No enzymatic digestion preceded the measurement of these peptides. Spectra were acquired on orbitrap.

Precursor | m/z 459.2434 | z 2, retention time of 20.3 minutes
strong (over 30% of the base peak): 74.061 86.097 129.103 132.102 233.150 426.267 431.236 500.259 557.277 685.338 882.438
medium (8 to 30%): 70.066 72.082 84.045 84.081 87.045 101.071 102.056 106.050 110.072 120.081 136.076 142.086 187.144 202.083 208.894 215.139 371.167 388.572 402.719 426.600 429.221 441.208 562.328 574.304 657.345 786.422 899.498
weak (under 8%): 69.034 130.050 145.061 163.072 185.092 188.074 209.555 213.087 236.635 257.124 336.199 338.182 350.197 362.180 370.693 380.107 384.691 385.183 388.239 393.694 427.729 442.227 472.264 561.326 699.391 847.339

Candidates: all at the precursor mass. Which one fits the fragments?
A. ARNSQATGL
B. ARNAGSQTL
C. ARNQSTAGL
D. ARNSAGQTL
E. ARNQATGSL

D, ARNSAGQTL.

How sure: high
Peak assignments: 685.338 = b7 | 86.097 = imm L/I | 233.150 = y2 | 500.259 = b5 | 557.277 = b6 | 74.061 = imm T | 132.102 = y1 | 657.345 = a7 | 84.045 = imm Q-NH3 | 215.139 = y2-H2O | 101.071 = imm Q | 429.221 = b4 | 472.264 = a5 | 257.124 = int(AGQ) | 384.691 = b8-H2O(2+) | 393.694 = b8(2+) | 385.183 = b8-NH3(2+)